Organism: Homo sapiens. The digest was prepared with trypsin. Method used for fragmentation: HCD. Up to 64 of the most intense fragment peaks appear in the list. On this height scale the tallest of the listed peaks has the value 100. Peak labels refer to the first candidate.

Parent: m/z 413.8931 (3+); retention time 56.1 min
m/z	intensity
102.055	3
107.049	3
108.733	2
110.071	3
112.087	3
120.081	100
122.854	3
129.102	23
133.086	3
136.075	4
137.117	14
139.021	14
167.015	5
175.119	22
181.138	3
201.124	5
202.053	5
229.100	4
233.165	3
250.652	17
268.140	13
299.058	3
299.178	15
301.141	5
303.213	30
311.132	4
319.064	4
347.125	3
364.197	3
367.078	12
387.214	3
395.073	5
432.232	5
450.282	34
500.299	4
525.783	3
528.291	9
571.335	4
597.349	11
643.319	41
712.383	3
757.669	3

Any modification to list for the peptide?
Yes, the peptide bears cyclisation to pyroglutamate on the N-terminus.

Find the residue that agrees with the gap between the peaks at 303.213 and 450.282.
Delta = 147.069; match: phenylalanine (F) (residue mass 147.068).

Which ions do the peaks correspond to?
175.12: y1 +R | 303.21: y2 +K | 450.28: y3 +F | 597.35: y4 +F | 299.18: y4++ | 712.38: y5 +D | 268.14: b2 +[Gln->pyro-Glu]-QR | 528.29: b4 +FI | 643.32: b5 +D | 387.21: a3 | 500.30: a4 | 112.09: immonium R-NH3 | 120.08: immonium F

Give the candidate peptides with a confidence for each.
[Gln->pyro-Glu]-QRFIDFFKR
Posterior probability: 0.99
Alternative assignments: none in contention